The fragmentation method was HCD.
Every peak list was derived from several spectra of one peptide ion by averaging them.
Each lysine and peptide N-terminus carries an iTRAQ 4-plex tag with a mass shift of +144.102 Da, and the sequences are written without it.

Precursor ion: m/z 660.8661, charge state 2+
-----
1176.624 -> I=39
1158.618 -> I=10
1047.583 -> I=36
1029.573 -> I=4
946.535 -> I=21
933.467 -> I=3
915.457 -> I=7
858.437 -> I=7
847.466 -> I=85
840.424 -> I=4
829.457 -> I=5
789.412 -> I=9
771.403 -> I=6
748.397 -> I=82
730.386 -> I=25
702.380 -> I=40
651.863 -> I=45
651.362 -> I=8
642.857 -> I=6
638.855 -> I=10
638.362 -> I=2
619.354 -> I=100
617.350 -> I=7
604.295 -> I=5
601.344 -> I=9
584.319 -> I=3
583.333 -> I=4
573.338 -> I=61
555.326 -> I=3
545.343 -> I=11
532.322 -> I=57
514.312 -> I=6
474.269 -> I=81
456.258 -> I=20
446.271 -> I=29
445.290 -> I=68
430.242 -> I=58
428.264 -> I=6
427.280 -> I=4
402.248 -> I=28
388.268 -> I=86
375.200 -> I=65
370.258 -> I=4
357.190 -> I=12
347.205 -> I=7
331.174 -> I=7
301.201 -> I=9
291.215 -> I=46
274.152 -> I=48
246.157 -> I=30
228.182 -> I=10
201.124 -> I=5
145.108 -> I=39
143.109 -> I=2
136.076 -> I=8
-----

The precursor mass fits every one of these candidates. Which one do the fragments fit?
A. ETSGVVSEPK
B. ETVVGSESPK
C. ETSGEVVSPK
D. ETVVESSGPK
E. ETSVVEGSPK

D fits best. Compare the matched b and y ions: 8 for A, 11 for B, 8 for C, 16 for D and 11 for E.

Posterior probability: 99%
Labelled peaks: whole tag (145.108), internal TV (201.124), a1 (246.157), b1 (274.152), y1 (291.215), a2 (347.205), b2-18 (357.190), y2-18 (370.258), b2 (375.200), y2 (388.268), y3-18 (427.280), y3-17 (428.264), y3 (445.290), a3 (446.271), b3-18 (456.258), b3 (474.269), y4-18 (514.312), y4 (532.322), a4 (545.343), b4-18 (555.326), b4 (573.338), y5-18 (601.344), y5 (619.354), parent-18^2+ (651.863), b5 (702.380), y6-18 (730.386), y6 (748.397), b6-18 (771.403), b6 (789.412), y7-18 (829.457), y7 (847.466), b7-18 (858.437), b8-18 (915.457), b8 (933.467), y8 (946.535), y9-18 (1029.573), y9 (1047.583)